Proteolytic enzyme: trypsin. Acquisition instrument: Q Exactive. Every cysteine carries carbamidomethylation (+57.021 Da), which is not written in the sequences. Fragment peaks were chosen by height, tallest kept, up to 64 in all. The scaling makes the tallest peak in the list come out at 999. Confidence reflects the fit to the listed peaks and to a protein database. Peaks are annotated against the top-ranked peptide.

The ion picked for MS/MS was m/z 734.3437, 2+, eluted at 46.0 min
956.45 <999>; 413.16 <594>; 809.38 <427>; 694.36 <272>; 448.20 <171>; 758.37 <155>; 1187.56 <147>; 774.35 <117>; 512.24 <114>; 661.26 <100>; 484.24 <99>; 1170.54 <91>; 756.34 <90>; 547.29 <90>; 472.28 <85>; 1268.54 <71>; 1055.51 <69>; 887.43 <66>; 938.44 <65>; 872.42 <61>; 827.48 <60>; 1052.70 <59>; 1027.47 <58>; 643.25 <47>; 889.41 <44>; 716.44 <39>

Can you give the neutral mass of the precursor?
First m/z − 1.00728, then × 2: 1466.673 Da.

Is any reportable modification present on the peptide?
Yes. Modification entry: cyclisation to pyroglutamate on the N-terminus.

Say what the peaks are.
b4 413.16
a5 484.24
b5 512.24
y5 547.29
y6 694.36
y7 809.38
y8-H2O 938.44
y8 956.45
y9 1055.51
y10 1170.54

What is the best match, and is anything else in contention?
1. (-17.03)-QSVDVFDFVSGER (prob. 99%)

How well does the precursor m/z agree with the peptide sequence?
The error is +3.5 ppm relative to the theoretical m/z of 734.3412.